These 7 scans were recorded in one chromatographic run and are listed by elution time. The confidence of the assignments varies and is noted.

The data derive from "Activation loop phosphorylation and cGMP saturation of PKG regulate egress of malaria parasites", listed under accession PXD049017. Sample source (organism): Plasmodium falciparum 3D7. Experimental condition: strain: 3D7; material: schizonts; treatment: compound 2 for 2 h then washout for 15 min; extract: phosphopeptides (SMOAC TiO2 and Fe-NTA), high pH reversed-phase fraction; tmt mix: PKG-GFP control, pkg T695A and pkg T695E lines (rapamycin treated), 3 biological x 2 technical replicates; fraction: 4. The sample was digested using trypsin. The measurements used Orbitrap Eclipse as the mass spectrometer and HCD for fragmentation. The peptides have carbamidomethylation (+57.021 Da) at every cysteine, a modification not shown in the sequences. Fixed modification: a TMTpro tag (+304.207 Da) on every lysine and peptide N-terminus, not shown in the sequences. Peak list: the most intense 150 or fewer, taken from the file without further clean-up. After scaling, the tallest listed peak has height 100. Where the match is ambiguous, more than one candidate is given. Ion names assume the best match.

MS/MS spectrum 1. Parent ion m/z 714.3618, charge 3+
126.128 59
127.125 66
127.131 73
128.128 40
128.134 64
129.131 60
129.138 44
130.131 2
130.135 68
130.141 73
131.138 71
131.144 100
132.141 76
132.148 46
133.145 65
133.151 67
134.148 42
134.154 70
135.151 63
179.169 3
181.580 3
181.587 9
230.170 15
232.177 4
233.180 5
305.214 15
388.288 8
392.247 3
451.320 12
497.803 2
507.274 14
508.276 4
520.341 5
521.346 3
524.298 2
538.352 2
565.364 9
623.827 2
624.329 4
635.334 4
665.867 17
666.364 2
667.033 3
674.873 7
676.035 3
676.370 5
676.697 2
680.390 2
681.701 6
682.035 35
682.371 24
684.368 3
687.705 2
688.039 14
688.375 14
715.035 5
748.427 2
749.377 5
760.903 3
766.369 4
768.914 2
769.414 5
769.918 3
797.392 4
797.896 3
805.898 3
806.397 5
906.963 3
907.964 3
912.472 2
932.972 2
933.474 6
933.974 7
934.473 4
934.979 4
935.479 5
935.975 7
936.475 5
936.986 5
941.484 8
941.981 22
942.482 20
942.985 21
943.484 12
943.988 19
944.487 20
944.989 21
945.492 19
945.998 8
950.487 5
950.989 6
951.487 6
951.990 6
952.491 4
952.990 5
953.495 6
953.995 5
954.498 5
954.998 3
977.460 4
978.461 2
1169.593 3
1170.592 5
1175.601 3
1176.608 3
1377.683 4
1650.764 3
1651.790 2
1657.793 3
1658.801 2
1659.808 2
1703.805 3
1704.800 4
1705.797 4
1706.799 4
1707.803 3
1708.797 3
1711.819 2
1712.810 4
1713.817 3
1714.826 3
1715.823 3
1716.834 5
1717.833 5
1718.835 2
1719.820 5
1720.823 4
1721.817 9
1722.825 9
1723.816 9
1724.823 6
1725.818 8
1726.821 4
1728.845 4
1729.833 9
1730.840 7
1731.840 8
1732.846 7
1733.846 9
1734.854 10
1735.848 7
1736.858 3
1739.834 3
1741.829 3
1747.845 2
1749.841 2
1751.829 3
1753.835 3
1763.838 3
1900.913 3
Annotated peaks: reporter ion = 126.13 | reporter ion = 127.13 | reporter ion = 127.13 | reporter ion = 128.13 | reporter ion = 128.13 | reporter ion = 129.13 | reporter ion = 129.14 | reporter ion = 130.13 | reporter ion = 130.14 | reporter ion = 130.14 | reporter ion = 131.14 | reporter ion = 131.14 | reporter ion = 132.14 | reporter ion = 132.15 | reporter ion = 133.15 | reporter ion = 133.15 | reporter ion = 134.15 | reporter ion = 134.15 | reporter ion = 135.15 | intact tag = 305.21 | b1 = 392.25 | y1 = 451.32 | b2 = 507.27 | b2 13C = 508.28 | y2-98 = 520.34 | y2-98 13C = 521.35 | b8(2+) = 623.83 | b3 = 635.33 | parent-98(3+) = 681.70 | b4 = 749.38 | y10-98(2+) = 768.91 | b6 = 977.46 | b6 13C = 978.46
Rank 1: SDQNNNIRNYS[Phospho]K [strong]
Monoisotopic mass: 2140.0559 Da
Matched intensity: 63%

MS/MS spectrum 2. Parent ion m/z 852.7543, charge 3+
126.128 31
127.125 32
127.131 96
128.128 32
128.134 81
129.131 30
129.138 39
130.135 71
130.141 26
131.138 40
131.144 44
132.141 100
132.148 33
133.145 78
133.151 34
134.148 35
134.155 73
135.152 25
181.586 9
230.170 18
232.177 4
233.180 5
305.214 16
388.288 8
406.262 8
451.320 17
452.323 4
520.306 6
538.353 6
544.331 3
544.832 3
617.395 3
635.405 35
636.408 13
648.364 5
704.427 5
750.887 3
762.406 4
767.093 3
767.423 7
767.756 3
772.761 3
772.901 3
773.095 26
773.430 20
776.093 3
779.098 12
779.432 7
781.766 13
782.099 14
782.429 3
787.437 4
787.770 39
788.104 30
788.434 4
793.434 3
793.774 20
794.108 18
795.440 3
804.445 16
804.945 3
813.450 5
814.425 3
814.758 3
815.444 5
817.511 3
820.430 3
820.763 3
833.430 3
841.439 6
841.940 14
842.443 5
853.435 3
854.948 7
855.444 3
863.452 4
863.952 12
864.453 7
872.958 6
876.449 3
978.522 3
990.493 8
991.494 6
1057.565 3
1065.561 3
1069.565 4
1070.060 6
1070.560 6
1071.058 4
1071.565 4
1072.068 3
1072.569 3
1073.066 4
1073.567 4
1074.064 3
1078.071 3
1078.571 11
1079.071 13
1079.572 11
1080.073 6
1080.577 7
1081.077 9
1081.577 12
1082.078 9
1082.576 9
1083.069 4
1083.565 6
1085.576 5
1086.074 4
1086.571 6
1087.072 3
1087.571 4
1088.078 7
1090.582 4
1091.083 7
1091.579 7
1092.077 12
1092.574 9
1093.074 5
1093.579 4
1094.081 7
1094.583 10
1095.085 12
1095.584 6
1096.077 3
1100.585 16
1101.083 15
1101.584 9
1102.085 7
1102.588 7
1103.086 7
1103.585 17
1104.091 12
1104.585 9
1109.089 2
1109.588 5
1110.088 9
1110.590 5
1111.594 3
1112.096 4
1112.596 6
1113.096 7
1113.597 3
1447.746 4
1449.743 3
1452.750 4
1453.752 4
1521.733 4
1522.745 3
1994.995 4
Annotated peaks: reporter ion = 126.13 | reporter ion = 127.13 | reporter ion = 127.13 | reporter ion = 128.13 | reporter ion = 128.13 | reporter ion = 129.13 | reporter ion = 129.14 | reporter ion = 130.14 | reporter ion = 130.14 | reporter ion = 131.14 | reporter ion = 131.14 | reporter ion = 132.14 | reporter ion = 132.15 | reporter ion = 133.15 | reporter ion = 133.15 | reporter ion = 134.15 | reporter ion = 134.16 | reporter ion = 135.15 | intact tag = 305.21 | b1 = 406.26 | y1 = 451.32 | y1 13C = 452.32 | b2 = 520.31 | y2 = 538.35 | y7-98(2+) = 544.33 | y7-98(2+) 13C = 544.83 | y3-18 = 617.40 | y3 = 635.41 | y3 13C = 636.41 | b3 = 648.36 | y4-98 = 704.43 | b4 = 762.41 | y5-98 = 817.51 | b5 = 876.45 | b6 = 990.49 | b6 13C = 991.49 | b7-18 = 1085.58 | b7-18 13C = 1086.57 | b7-18 13C2 = 1087.57 | b7 = 1103.59 | b7 13C = 1104.59
Rank 1: TNQNNNITS[Phospho]RNIS[Phospho]PSK [strong]; or TNQNNNIT[Phospho]SRNIS[Phospho]PSK [very weak]
Localization is not certain.
Monoisotopic mass: 2555.2391 Da
Matched intensity: 58%

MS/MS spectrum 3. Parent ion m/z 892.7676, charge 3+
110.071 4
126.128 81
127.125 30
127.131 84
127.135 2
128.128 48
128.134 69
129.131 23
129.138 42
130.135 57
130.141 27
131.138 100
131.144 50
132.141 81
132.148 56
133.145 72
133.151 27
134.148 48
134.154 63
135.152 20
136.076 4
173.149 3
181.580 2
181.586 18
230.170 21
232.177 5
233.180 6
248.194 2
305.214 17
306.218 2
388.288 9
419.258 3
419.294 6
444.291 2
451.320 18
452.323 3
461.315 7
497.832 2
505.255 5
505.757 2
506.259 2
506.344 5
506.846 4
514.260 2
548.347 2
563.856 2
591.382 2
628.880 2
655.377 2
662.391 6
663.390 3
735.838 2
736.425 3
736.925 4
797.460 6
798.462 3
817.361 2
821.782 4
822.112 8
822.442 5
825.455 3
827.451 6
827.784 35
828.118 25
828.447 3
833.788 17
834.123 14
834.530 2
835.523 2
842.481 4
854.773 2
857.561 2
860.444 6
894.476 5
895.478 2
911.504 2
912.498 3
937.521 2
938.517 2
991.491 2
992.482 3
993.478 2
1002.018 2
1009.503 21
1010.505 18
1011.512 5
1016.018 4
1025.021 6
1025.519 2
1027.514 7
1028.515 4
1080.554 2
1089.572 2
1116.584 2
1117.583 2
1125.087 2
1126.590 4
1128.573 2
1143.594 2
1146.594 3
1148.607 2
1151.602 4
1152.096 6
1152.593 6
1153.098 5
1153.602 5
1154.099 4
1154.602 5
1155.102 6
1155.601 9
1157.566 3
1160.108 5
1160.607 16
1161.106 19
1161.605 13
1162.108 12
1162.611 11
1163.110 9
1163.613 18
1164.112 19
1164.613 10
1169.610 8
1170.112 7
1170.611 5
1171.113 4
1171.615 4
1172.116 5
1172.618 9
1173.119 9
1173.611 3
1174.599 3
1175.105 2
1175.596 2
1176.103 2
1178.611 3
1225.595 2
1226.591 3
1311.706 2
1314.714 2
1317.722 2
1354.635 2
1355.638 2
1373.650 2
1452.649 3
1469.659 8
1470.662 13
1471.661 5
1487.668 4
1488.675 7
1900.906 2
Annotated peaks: reporter ion = 126.13 | reporter ion = 127.13 | reporter ion = 127.13 | reporter ion = 127.14 | reporter ion = 128.13 | reporter ion = 128.13 | reporter ion = 129.13 | reporter ion = 129.14 | reporter ion = 130.14 | reporter ion = 130.14 | reporter ion = 131.14 | reporter ion = 131.14 | reporter ion = 132.14 | reporter ion = 132.15 | reporter ion = 133.15 | reporter ion = 133.15 | reporter ion = 134.15 | reporter ion = 134.15 | reporter ion = 135.15 | imm. Y = 136.08 | intact tag = 305.21 | intact tag 13C = 306.22 | y1 = 451.32 | y1 13C = 452.32 | b1 = 461.32 | y3-17(2+) = 497.83 | b6-98(2+) = 505.26 | b6-98(2+) 13C = 505.76 | b6-98(2+) 13C2 = 506.26 | y3(2+) = 506.34 | y3(2+) 13C = 506.85 | b2 = 548.35 | y4(2+) = 563.86 | b3 = 662.39 | b3 13C = 663.39 | y7-98(2+) = 736.43 | y7-98(2+) 13C = 736.93 | a4 = 797.46 | a4 13C = 798.46 | b4 = 825.46 | b5-98 = 894.48 | b5-98 13C = 895.48 | b6-98 = 1009.50 | b6-98 13C = 1010.51 | b6-98 13C2 = 1011.51
Rank 1: RSNYS[Phospho]DFS[Phospho]EDQKK [very strong]
Monoisotopic mass: 2675.2815 Da
Matched intensity: 65%

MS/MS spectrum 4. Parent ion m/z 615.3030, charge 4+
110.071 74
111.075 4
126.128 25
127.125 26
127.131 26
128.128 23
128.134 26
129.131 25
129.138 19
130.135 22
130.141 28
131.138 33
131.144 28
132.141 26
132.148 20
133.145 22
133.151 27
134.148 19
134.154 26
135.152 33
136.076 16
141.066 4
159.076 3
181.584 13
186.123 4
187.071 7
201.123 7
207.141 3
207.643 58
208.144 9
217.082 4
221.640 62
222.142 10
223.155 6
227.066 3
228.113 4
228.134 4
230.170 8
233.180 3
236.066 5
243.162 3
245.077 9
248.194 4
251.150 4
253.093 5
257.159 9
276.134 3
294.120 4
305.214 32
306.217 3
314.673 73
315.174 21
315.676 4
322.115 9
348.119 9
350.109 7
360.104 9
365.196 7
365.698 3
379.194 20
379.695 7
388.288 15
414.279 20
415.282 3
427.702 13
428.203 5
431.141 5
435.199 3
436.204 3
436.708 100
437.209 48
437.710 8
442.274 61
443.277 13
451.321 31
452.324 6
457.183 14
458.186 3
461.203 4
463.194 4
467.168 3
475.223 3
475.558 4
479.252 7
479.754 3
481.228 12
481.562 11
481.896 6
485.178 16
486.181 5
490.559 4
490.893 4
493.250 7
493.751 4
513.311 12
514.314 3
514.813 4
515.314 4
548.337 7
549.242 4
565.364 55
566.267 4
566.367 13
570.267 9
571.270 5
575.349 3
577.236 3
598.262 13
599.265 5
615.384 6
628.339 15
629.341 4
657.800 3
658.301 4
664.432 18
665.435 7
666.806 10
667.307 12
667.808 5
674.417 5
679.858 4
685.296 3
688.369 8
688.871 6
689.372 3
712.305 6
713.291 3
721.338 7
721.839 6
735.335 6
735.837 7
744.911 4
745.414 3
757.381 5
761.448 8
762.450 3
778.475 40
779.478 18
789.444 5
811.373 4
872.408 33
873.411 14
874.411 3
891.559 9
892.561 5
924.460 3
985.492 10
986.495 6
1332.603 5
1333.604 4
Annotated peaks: imm. H = 110.07 | imm. H 13C = 111.08 | reporter ion = 126.13 | reporter ion = 127.13 | reporter ion = 127.13 | reporter ion = 128.13 | reporter ion = 128.13 | reporter ion = 129.13 | reporter ion = 129.14 | reporter ion = 130.14 | reporter ion = 130.14 | reporter ion = 131.14 | reporter ion = 131.14 | reporter ion = 132.14 | reporter ion = 132.15 | reporter ion = 133.15 | reporter ion = 133.15 | reporter ion = 134.15 | reporter ion = 134.15 | reporter ion = 135.15 | imm. Y = 136.08 | AD-28 internal = 159.08 | AD internal = 187.07 | DE-28 internal = 217.08 | b1(2+) = 221.64 | b1(2+) 13C = 222.14 | HI-28 internal = 223.16 | DE-18 internal = 227.07 | IN internal = 228.13 | DE internal = 245.08 | HI internal = 251.15 | DH internal = 253.09 | b2(2+) = 257.16 | intact tag = 305.21 | intact tag 13C = 306.22 | b3(2+) = 314.67 | b3(2+) 13C = 315.17 | b3(2+) 13C2 = 315.68 | DED internal = 360.10 | HIN internal = 365.20 | b4(2+) = 379.19 | b4(2+) 13C = 379.70 | a1 = 414.28 | a1 13C = 415.28 | b5-18(2+) = 427.70 | b5-18(2+) 13C = 428.20 | ADED internal = 431.14 | b5(2+) = 436.71 | b5(2+) 13C = 437.21 | b5(2+) 13C2 = 437.71 | b1 = 442.27 | b1 13C = 443.28 | y1 = 451.32 | y1 13C = 452.32 | b6(2+) = 493.25 | b6(2+) 13C = 493.75 | b2 = 513.31 | b2 13C = 514.31 | y6(2+) = 514.81 | y6(2+) 13C = 515.31 | y2-17 = 548.34 | y2 = 565.36 | y2 13C = 566.37 | b3 = 628.34 | b3 13C = 629.34 | y3 = 664.43 | y3 13C = 665.44 | b9-98(2+) = 666.81 | b9-98(2+) 13C = 667.31 | b9-98(2+) 13C2 = 667.81 | y9-98(2+) = 688.37 | y9-98(2+) 13C = 688.87 | y9-98(2+) 13C2 = 689.37 | b10-98(2+) = 735.34 | b10-98(2+) 13C = 735.84 | y10-98(2+) = 744.91 | y10-98(2+) 13C = 745.41 | b4 = 757.38 | y4-17 = 761.45 | y4-17 13C = 762.45 | y4 = 778.48 | y4 13C = 779.48 | b5 = 872.41 | b5 13C = 873.41 | b5 13C2 = 874.41 | y5 = 891.56 | y5 13C = 892.56 | y13-98(2+) = 924.46 | b6 = 985.49 | b6 13C = 986.50 | b9-98 = 1332.60 | b9-98 13C = 1333.60
Rank 1: HADEDIYS[Phospho]DHINVNK [very strong]
Monoisotopic mass: 2457.1823 Da
Matched intensity: 80%

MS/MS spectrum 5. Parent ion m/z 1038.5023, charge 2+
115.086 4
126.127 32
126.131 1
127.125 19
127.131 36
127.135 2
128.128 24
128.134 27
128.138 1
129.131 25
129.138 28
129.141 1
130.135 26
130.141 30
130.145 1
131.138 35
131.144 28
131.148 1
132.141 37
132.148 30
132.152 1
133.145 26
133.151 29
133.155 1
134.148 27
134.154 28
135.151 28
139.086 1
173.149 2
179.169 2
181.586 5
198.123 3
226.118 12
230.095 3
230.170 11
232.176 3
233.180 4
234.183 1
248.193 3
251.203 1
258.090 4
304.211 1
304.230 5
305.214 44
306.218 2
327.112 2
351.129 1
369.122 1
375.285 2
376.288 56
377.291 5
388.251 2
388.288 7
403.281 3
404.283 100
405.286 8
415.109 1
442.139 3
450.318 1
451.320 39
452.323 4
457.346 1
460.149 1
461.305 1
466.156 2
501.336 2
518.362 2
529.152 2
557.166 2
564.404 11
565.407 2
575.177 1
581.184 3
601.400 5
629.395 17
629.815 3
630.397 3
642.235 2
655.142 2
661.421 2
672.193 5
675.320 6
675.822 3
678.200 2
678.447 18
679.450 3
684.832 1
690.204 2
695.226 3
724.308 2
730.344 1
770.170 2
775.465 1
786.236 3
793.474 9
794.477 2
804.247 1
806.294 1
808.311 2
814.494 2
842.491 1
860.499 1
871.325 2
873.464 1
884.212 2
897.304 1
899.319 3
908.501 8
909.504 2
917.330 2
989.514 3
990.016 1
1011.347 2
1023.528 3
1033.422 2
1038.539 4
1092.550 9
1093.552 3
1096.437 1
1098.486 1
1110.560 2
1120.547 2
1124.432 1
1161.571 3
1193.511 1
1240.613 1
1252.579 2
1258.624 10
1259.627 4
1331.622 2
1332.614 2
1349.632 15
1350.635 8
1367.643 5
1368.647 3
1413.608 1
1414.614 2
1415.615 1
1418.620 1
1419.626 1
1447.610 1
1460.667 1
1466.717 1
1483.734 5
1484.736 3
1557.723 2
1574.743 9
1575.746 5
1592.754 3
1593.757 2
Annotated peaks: reporter ion = 126.13 | reporter ion = 126.13 | reporter ion = 127.13 | reporter ion = 127.13 | reporter ion = 127.14 | reporter ion = 128.13 | reporter ion = 128.13 | reporter ion = 128.14 | reporter ion = 129.13 | reporter ion = 129.14 | reporter ion = 129.14 | reporter ion = 130.14 | reporter ion = 130.14 | reporter ion = 130.15 | reporter ion = 131.14 | reporter ion = 131.14 | reporter ion = 131.15 | reporter ion = 132.14 | reporter ion = 132.15 | reporter ion = 132.15 | reporter ion = 133.15 | reporter ion = 133.15 | reporter ion = 133.16 | reporter ion = 134.15 | reporter ion = 134.15 | reporter ion = 135.15 | PQ-28 internal = 198.12 | PQ internal = 226.12 | PC-28 internal = 230.10 | PC internal = 258.09 | intact tag = 305.21 | intact tag 13C = 306.22 | a1 = 376.29 | a1 13C = 377.29 | b1 = 404.28 | b1 13C = 405.29 | y1 = 451.32 | y1 13C = 452.32 | b2 = 501.34 | y2 = 564.40 | y2 13C = 565.41 | a3 = 601.40 | b3 = 629.40 | b3 13C = 630.40 | PCS[Phospho]DD internal = 655.14 | y3-17 = 661.42 | y9-98(2+) = 675.32 | y9-98(2+) 13C = 675.82 | y3 = 678.45 | y3 13C = 679.45 | y9(2+) = 724.31 | PCS[Phospho]DDD internal = 770.17 | y4-18 = 775.47 | y4 = 793.47 | y4 13C = 794.48 | y5 = 908.50 | y5 13C = 909.50 | parent-98(2+) = 989.51 | parent-98(2+) 13C = 990.02 | y6 = 1023.53 | y7-98 = 1092.55 | y7-98 13C = 1093.55 | y8-98 = 1252.58 | y9-98 = 1349.63 | y9-98 13C = 1350.64 | b10-98 = 1414.61 | b10-98 13C = 1415.62 | y9 = 1447.61 | y11-98 = 1574.74 | y11-98 13C = 1575.75
Rank 1: VPQPCS[Phospho]DDDNIK [very strong]
Monoisotopic mass: 2074.9892 Da
Matched intensity: 84%

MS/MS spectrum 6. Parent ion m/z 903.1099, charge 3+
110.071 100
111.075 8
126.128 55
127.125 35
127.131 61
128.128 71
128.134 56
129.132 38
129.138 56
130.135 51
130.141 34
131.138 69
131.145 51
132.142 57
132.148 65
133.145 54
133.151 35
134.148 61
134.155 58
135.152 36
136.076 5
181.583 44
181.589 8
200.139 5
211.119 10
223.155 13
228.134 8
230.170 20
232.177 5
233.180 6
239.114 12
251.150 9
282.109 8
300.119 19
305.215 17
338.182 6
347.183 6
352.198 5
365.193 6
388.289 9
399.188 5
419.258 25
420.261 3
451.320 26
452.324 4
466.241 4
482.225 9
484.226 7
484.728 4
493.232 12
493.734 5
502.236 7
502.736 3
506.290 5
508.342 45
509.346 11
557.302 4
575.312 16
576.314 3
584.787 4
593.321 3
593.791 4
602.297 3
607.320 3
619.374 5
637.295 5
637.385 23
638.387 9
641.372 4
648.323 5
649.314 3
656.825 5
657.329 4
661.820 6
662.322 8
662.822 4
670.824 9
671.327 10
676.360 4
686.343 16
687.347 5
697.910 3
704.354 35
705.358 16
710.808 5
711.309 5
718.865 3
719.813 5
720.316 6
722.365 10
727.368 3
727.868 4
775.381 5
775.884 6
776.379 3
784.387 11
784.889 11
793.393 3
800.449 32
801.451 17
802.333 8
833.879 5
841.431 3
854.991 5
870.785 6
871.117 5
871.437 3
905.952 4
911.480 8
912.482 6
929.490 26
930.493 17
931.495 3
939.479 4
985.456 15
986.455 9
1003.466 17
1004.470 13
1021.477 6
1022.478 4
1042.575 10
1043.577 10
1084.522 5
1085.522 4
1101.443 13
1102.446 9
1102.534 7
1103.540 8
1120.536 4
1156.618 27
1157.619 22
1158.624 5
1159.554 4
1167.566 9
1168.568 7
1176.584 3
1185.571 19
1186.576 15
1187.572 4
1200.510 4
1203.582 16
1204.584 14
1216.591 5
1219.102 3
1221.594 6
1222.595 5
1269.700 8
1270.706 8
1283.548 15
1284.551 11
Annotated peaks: imm. H = 110.07 | imm. H 13C = 111.08 | reporter ion = 126.13 | reporter ion = 127.13 | reporter ion = 127.13 | reporter ion = 128.13 | reporter ion = 128.13 | reporter ion = 129.13 | reporter ion = 129.14 | reporter ion = 130.14 | reporter ion = 130.14 | reporter ion = 131.14 | reporter ion = 131.15 | reporter ion = 132.14 | reporter ion = 132.15 | reporter ion = 133.15 | reporter ion = 133.15 | reporter ion = 134.15 | reporter ion = 134.16 | reporter ion = 135.15 | imm. Y = 136.08 | IN-28 internal = 200.14 | TH-28 internal = 211.12 | HI-28 internal = 223.16 | IN internal = 228.13 | TH internal = 239.11 | HI internal = 251.15 | intact tag = 305.22 | VTH internal = 338.18 | THI internal = 352.20 | HIN internal = 365.19 | b1 = 419.26 | b1 13C = 420.26 | y1 = 451.32 | y1 13C = 452.32 | THIN internal = 466.24 | b2 = 506.29 | y2 = 508.34 | y2 13C = 509.35 | b3-18 = 575.31 | b3-18 13C = 576.31 | b3 = 593.32 | y3-18 = 619.37 | y3 = 637.39 | y3 13C = 638.39 | b10-98(2+) = 670.82 | b10-98(2+) 13C = 671.33 | b4-18 = 704.35 | b4-18 13C = 705.36 | b10-18(2+) = 710.81 | b10-18(2+) 13C = 711.31 | b10(2+) = 719.81 | b10(2+) 13C = 720.32 | b4 = 722.37 | b11-98(2+) = 727.37 | b11-98(2+) 13C = 727.87 | b12-98(2+) = 784.39 | b12-98(2+) 13C = 784.89 | y4 = 800.45 | y4 13C = 801.45 | y5-18 = 911.48 | y5-18 13C = 912.48 | y5 = 929.49 | y5 13C = 930.49 | y5 13C2 = 931.50 | b7-98 = 1003.47 | b7-98 13C = 1004.47 | y6 = 1042.58 | y6 13C = 1043.58 | b7 = 1101.44 | b7 13C = 1102.45 | b8-98 = 1102.53 | b8-98 13C = 1103.54 | y7 = 1156.62 | y7 13C = 1157.62 | y7 13C2 = 1158.62 | b8 = 1200.51 | b9-98 = 1203.58 | b9-98 13C = 1204.58 | y8 = 1269.70 | y8 13C = 1270.71 | b9-18 = 1283.55 | b9-18 13C = 1284.55
Rank 1: NSSEPS[Phospho]DVTHINIEYEGK [moderate]; or NSS[Phospho]EPSDVTHINIEYEGK [very weak]
Localization is not certain.

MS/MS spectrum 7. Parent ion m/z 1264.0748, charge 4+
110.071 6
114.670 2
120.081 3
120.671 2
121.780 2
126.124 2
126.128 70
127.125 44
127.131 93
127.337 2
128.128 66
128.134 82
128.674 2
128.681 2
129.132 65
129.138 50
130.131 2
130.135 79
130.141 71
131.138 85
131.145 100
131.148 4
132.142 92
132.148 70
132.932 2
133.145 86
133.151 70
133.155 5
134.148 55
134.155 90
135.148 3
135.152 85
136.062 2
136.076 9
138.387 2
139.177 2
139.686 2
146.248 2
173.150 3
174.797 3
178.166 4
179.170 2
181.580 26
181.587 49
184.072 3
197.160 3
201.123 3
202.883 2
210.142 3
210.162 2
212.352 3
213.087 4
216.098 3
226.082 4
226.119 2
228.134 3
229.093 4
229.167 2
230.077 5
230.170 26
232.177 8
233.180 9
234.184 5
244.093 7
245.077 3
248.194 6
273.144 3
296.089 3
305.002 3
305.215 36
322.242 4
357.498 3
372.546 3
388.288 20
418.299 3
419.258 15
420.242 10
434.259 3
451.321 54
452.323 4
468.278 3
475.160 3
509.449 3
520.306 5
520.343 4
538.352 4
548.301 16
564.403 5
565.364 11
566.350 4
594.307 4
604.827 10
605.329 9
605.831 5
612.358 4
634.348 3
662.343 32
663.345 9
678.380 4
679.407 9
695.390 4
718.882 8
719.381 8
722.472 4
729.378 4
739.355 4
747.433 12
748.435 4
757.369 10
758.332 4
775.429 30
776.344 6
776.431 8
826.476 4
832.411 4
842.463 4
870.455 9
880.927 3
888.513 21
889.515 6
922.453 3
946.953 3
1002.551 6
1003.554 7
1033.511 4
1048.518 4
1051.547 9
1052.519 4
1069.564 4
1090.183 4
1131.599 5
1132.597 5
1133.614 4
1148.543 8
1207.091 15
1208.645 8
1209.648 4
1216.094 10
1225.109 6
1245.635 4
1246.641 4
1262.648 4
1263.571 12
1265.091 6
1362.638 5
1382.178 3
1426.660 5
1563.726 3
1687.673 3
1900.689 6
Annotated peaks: reporter ion = 126.12 | reporter ion = 126.13 | reporter ion = 127.13 | reporter ion = 127.13 | reporter ion = 128.13 | reporter ion = 128.13 | reporter ion = 129.13 | reporter ion = 129.14 | reporter ion = 130.13 | reporter ion = 130.14 | reporter ion = 130.14 | reporter ion = 131.14 | reporter ion = 131.15 | reporter ion = 131.15 | reporter ion = 132.14 | reporter ion = 132.15 | reporter ion = 133.15 | reporter ion = 133.15 | reporter ion = 133.16 | reporter ion = 134.15 | reporter ion = 134.16 | reporter ion = 135.15 | reporter ion = 135.15 | intact tag = 305.22 | b1 = 419.26 | y1 = 451.32 | y1 13C = 452.32 | NNMD internal = 475.16 | a2 = 520.31 | b2 = 548.30 | y2 = 566.35 | y7(2+) = 604.83 | y7(2+) 13C = 605.33 | y7(2+) 13C2 = 605.83 | a3 = 634.35 | b3 = 662.34 | b3 13C = 663.35 | y3 = 695.39 | y9(2+) = 718.88 | y9(2+) 13C = 719.38 | a4 = 747.43 | a4 13C = 748.44 | b4 = 775.43 | b4 13C = 776.43 | y11-17(2+) = 832.41 | b5 = 888.51 | b5 13C = 889.52 | y13-98(2+) = 946.95 | b6 = 1002.55 | b6 13C = 1003.55 | b7 = 1131.60 | b7 13C = 1132.60 | y7 = 1208.65 | y7 13C = 1209.65 | b8 = 1245.64 | b8 13C = 1246.64
Rank 1: NENLLNENNMDNINMQEKS[Phospho]ET[Phospho]EEDLDLERDEDK [strong]
Monoisotopic mass: 5052.2712 Da
Matched intensity: 77%